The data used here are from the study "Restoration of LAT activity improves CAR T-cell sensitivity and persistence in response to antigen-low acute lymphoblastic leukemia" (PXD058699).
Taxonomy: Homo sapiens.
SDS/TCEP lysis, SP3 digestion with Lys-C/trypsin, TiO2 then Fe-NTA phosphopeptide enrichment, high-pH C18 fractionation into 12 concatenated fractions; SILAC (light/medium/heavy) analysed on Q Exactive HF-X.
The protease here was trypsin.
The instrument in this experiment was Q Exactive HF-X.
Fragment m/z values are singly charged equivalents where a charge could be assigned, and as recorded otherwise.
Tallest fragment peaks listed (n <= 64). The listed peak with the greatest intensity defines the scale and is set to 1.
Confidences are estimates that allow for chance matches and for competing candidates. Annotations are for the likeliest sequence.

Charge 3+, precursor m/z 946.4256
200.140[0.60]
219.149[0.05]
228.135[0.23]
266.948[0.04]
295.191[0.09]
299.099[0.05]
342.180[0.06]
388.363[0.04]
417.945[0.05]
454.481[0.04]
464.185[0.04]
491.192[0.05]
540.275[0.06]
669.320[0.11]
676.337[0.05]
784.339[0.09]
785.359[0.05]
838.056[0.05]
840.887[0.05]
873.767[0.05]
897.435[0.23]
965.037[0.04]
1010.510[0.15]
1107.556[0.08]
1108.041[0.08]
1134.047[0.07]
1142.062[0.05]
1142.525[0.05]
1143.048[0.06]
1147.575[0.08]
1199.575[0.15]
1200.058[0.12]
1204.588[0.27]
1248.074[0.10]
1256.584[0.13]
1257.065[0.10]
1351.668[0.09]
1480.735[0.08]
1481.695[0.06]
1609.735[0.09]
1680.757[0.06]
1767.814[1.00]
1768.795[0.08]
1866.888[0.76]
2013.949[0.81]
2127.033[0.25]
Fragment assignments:
| m/z | ion |
|---|---|
| 200.140 | a2 |
| 228.135 | b2 |
| 295.191 | y3 |
| 342.180 | b3 |
| 540.275 | y5 |
| 669.320 | y6 |
| 676.337 | y12(2+) |
| 784.339 | y7 |
| 840.887 | y15(2+) |
| 897.435 | y8 |
| 1010.510 | y9 |
| 1107.556 | y20(2+) |
| 1142.062 | y21-H3PO4(2+) |
| 1147.575 | y10 |
| 1199.575 | y22-H3PO4(2+) |
| 1204.588 | y11 |
| 1256.584 | y23-H3PO4(2+) |
| 1351.668 | y12 |
| 1609.735 | y14 |
| 1680.757 | y15 |
| 1767.814 | y16 |
| 1866.888 | y17 |
| 2013.949 | y18 |
| 2127.033 | y19 |
Sequence: NLNDS[+79.9663]SLFVSAEEFGHLLDENMGSK[+4.0251], 0.70 or NLNDSS[+79.9663]LFVSAEEFGHLLDENMGSK[+4.0251], 0.25
The doubt is over which residue is modified.
Taxon: Homo sapiens
Neutral mass: 2836.255 Da